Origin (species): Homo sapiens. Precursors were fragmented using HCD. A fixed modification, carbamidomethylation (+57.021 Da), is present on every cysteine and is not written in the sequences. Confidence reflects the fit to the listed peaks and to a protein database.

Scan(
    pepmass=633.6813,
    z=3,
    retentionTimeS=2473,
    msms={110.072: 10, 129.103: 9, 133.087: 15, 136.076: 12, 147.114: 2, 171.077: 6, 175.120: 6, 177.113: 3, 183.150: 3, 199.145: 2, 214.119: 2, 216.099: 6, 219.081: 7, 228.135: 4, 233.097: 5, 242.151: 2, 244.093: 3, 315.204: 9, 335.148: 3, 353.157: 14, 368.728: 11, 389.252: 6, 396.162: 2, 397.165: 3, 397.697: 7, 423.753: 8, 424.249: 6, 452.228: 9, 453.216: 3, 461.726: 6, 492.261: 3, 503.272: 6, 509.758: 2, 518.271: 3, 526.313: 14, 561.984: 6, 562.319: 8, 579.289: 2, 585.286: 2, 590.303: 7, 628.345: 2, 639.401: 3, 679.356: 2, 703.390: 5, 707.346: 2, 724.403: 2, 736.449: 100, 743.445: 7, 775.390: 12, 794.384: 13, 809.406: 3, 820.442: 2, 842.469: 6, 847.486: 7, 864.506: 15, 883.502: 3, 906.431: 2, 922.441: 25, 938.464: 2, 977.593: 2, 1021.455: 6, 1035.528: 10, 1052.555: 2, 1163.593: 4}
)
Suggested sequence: SQHVNLDQLQPLHTLR, 0.99
PTMs: none; Chemical formula: C82H135N27O25; Calculated mass: 1898.0122 Da; Error: +5.2 ppm; Share of listed intensity explained: 69%; Bonds covered: 12 of 15; Order not shown by the fragments: S1-Q2, N5-L6, T14-L15
Annotation:
H immonium 110.072
y1 175.120
int. VN 214.119
b2 216.099
int. NL 228.135
int. QL 242.151
int. DQ 244.093
b3-18 335.148
b3 353.157
y6^2 368.728
y3 389.252
b7^2 397.697
y7-18^2 423.753
y7-17^2 424.249
b4 452.228
b8-17^2 453.216
b8^2 461.726
b9-17^2 509.758
b9^2 518.271
y4 526.313
y14^3 561.984
y14^3 13C 562.319
y5 639.401
b6 679.356
y12^2 724.403
y6 736.449
b7 794.384
y14^2 842.469
y7-17 847.486
y7 864.506
b8 922.441
y8 977.593
b9 1035.528
b10 1163.593